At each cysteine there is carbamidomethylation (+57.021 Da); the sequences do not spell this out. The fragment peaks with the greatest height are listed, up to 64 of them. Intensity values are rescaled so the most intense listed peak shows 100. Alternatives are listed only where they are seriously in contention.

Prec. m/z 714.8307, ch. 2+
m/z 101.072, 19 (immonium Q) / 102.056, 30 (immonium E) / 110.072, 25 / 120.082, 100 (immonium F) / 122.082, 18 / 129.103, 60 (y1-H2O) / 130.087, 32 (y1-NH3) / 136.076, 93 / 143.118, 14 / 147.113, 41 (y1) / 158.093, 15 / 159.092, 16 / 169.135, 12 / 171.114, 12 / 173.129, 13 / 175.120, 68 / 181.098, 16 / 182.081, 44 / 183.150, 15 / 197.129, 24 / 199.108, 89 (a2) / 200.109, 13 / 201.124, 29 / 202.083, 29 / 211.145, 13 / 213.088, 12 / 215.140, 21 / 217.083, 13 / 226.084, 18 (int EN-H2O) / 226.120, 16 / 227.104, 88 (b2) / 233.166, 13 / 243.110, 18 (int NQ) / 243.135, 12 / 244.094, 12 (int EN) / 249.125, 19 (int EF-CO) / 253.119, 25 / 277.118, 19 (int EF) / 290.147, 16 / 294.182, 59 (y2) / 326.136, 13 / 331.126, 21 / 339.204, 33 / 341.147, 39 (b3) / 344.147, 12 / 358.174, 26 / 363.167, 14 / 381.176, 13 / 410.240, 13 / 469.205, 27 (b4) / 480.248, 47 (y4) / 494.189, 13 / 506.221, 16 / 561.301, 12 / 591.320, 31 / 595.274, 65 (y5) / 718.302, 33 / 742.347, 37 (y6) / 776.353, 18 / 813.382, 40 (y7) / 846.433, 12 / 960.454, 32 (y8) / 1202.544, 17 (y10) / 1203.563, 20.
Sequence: PENQFAFN(+0.98)GEFK
Posterior probability: 99%
Modifications: deamidation on N8; Error: +7.8 ppm; Explained intensity: 50%; Residues the ladder does not order: P1-E2, G9-E10

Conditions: In terms of species, the sample is from Homo sapiens. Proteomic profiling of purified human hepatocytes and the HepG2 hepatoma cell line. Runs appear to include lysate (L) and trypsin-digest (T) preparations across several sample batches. Sample conditions: method: Q Exactive, LC-MS/MS. Digested with trypsin. These are HCD spectra.